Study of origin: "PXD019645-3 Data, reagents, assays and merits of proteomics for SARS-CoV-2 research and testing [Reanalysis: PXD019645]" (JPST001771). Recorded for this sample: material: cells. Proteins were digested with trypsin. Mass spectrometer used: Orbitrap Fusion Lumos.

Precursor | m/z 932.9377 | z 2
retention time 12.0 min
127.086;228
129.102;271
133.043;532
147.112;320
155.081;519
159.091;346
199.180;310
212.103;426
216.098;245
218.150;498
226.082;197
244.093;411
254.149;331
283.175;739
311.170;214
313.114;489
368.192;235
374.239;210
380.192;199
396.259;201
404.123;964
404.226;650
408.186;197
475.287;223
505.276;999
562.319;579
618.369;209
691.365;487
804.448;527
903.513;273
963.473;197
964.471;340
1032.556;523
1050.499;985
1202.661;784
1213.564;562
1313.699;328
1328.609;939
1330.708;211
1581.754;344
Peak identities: 147.112 [y1 +K]; 374.239 [y3 +NL]; 475.287 [y4 +T]; 562.319 [y5 +S]; 691.365 [y6 +E]; 804.448 [y7 +I]; 903.513 [y8 +V]; 1032.556 [y9 +E]; 1202.661 [y11 +GL]; 1330.708 [y12 +Q]; 244.093 [b2 +NE]; 404.123 [b3 +C[+57.0215]]; 129.102 [y1-H2O]; 1313.699 [y12-NH3]; 226.082 [b2-H2O]; 216.098 [a2]; 133.043 [immonium C(cam)]
Sequence: NEC[+57.0215]MQGLEVIESTNLK
Estimated probability: 90%
Modifications: carbamidomethylation on C3
Theoretical neutral mass: 1863.8706 Da
Error: -5.3 ppm
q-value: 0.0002
Stretches of unproven order: N1-E2, G6-L7, N14-L15